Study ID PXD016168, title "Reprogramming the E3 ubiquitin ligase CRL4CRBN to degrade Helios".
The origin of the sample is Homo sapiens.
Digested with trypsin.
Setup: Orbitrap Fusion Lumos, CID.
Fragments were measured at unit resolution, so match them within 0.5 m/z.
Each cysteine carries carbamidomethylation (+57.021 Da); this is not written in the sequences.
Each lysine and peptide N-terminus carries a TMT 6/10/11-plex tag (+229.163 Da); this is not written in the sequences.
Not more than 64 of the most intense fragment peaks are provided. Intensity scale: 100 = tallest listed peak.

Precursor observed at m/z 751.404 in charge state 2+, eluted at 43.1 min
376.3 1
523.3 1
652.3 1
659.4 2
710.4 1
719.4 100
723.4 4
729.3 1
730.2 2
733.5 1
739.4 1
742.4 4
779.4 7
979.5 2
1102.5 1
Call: GLYTDAEM(ox)K (confidence 90%)
PTMs: oxidation on M8 | Molecular formula: C60[13C]8H110N12[15N]2O21S | Calculated monoisotopic mass: 1500.7900 Da | Intensity explained: 16% | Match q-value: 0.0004 | Protein match: TRAF3-interacting protein 1 (TRAF3IP1, Q8TDR0) | Residues: 51-59 | Taxon: Homo sapiens | Order not shown by the fragments: G1-D5
Marked peaks:
376.3 1 y1
523.3 1 y2
652.3 1 y3
659.4 2 ?
710.4 1 ?
719.4 100 ?
723.4 4 y4
729.3 1 ?
730.2 2 ?
733.5 1 ?
739.4 1 ?
742.4 4 precursor-H2O++
779.4 7 b5
979.5 2 b7
1102.5 1 ?